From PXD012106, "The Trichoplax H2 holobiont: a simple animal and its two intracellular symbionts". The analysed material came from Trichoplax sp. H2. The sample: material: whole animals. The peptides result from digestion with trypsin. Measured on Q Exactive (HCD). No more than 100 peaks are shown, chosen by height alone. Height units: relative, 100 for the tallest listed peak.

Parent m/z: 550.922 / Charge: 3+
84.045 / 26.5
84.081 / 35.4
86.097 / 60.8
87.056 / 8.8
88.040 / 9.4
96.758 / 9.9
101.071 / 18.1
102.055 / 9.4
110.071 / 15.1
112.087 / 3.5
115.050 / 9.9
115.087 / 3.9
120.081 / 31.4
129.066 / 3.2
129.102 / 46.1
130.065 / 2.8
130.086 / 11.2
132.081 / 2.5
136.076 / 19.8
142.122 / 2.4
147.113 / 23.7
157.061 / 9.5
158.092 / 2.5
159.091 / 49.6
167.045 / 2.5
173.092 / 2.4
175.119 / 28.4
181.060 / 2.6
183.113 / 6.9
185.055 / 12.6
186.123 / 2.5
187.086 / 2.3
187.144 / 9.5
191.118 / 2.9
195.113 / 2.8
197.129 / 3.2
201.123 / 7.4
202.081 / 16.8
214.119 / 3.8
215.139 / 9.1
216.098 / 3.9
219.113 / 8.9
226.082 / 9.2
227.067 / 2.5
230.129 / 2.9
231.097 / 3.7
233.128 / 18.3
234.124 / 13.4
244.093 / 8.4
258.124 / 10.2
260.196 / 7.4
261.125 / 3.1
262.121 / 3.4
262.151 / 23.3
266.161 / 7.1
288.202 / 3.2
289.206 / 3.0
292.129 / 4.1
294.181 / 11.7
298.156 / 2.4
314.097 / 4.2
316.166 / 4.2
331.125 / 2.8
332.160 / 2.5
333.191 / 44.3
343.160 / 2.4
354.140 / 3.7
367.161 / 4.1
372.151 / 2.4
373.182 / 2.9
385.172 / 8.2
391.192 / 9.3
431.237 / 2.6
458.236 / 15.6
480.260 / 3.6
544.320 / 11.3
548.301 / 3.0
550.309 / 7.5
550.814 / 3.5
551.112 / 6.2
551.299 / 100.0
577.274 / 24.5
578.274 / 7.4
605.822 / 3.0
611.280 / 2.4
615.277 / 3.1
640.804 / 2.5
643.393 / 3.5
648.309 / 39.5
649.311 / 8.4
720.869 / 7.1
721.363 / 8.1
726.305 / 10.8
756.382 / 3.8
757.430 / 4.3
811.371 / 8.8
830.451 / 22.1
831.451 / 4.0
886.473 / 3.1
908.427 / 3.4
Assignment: QDQKDQPYAWESR
Confidence: near certain, 99%
Competing matches: none
Mods: none | Formula: C71H103N21O25 | Calculated monoisotopic mass: 1649.7434 Da | Neutral mass: 1649.744 Da | Order not shown by the fragments: Q1-D2, K4-D5
Peak annotations:
ion	m/z
immonium E-18	84.045
immonium K-17	84.081
immonium D	88.040
a1	101.071
immonium E	102.055
immonium R-17	112.087
immonium Y	136.076
y1-17	158.092
immonium W	159.091
y1	175.119
a2	216.098
b2-18	226.082
b2-17	227.067
b2	244.093
y2	262.151
PYA internal	332.160
b3-18	354.140
b3	372.151
y3-18	373.182
y3	391.192
y4	577.274
y4 M+1	578.274
b5	615.277
y5	648.309
y5 M+1	649.311
b6-17	726.305
y6	811.371
y7	908.427